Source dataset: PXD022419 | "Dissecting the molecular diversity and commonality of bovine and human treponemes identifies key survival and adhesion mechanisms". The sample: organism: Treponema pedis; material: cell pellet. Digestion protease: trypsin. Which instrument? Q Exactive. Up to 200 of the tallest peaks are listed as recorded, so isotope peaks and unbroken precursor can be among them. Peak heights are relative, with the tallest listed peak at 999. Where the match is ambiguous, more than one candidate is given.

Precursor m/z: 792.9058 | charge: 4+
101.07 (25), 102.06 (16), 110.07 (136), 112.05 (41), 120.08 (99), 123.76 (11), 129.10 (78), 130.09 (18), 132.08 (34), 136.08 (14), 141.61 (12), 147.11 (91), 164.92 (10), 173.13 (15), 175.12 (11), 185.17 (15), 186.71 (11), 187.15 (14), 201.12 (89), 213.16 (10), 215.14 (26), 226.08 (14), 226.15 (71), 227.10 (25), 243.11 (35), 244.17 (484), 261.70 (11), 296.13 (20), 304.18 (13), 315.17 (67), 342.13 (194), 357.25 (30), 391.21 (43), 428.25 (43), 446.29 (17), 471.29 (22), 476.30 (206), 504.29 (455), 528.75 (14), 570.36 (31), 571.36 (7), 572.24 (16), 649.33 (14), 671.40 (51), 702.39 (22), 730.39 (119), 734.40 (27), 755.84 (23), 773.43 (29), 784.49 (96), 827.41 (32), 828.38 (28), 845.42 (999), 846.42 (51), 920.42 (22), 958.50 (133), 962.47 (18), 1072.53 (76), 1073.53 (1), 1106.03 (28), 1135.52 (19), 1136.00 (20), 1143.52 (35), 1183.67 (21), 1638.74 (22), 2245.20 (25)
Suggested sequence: RFSLPEDINQDEVSAHFENGVLTVNIPK (99%)
Modifications: none
Calculated monoisotopic mass: 3167.5887 Da
Error: +1.7 ppm
Backbone bonds with an ion: 17 of 27
From protein: Hsp20/alpha crystallin (TPE_1460, S5ZUS9)
Assignments:
  101.07 imm(Q)
  102.06 imm(E)
  110.07 imm(H)
  120.08 imm(F)
  129.10 y1-H2O
  130.09 y1-NH3
  147.11 y1
  173.13 int. SL-CO
  185.17 int. VL-CO
  187.15 int. LT-CO
  201.12 int. SL
  213.16 int. VL
  215.14 int. LT
  226.15 y2-H2O
  227.10 int. PE
  243.11 int. NQ
  244.17 y2
  296.13 int. SAH
  304.18 b2
  315.17 int. TVN
  342.13 int. PED
  357.25 y3
  391.21 b3
  428.25 int. LTVN
  471.29 y4
  476.30 a4
  504.29 b4
  570.36 y5
  571.36 y5 iso1
  671.40 y6
  702.39 a6
  730.39 b6
  734.40 y13^2+
  784.49 y7
  827.41 b7-H2O
  828.38 b7-NH3
  845.42 b7
  846.42 b7 iso1
  958.50 b8
  1072.53 b9
  1073.53 b9 iso1
  1143.52 b20^2+
  1183.67 y11